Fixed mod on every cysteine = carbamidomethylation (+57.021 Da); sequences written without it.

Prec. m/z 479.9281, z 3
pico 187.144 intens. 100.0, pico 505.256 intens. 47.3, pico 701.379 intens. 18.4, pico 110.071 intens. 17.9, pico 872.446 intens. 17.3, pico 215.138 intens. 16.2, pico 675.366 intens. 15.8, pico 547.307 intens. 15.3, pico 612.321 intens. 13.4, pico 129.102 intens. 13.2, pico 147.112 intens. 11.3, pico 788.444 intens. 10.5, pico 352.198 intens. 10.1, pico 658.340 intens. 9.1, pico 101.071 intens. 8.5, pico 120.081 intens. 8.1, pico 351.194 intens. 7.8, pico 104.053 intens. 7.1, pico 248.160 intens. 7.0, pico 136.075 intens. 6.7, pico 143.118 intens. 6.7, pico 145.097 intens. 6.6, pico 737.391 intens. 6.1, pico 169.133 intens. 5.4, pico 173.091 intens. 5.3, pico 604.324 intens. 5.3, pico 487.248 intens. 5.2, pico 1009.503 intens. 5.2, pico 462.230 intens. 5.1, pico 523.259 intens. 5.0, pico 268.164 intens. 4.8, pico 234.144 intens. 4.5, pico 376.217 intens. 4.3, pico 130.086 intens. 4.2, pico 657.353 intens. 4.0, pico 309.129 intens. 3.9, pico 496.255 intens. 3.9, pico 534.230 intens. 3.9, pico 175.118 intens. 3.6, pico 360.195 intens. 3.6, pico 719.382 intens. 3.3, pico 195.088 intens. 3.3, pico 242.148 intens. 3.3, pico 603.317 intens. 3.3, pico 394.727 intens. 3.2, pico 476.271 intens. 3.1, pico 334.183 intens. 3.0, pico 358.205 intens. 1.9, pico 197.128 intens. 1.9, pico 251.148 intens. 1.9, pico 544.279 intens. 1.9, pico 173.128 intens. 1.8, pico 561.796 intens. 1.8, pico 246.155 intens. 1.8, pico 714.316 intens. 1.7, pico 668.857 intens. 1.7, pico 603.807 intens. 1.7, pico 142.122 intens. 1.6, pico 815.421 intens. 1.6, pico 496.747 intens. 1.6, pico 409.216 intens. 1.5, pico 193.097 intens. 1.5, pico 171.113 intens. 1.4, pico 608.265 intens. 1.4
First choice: TLTLHGNPVEQTK, probability 0.99
Modifications: none | Formula: C62H104N18O21 | Calculated mass: 1436.7623 Da | Mass error: +0.1 ppm | Protein match: Leucine-rich repeat-containing protein 51 (100122582, A0A7M7G7C9) | Observed mass: 1436.762 Da
Fragment ions: 101.071 imm(Q), 110.071 imm(H), 129.102 y1-H2O, 130.086 y1-NH3, 147.112 y1, 187.144 a2, 195.088 internal HG, 197.128 b2-H2O, 215.138 b2, 248.160 y2, 251.148 internal LH, 309.129 internal HGN, 334.183 internal TLH-H2O, 351.194 y6++, 352.198 internal TLH, 358.205 y3-H2O, 360.195 b7-H2O++, 376.217 y3, 409.216 b8-NH3++, 487.248 y4-H2O, 496.255 y9-H2O++, 496.747 y9-NH3++, 505.256 y4, 561.796 y10++, 603.317 y11-H2O++, 603.807 y11-NH3++, 604.324 y5, 612.321 y11++, 668.857 y12++, 701.379 y6, 719.382 b7-H2O, 737.391 b7, 815.421 y7, 872.446 y8, 1009.503 y9
Probably co-isolated: ATIQALESK, charge 2, m/z 480.77; its peaks: 173.091 b2, 234.144 y2, 476.271 y4, 547.307 y5, 675.366 y6, 788.444 y7

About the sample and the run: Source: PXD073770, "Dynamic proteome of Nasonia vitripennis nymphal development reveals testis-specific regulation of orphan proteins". Sample organism: Nasonia vitripennis. Protein cleavage by trypsin. Run on Q Exactive HF.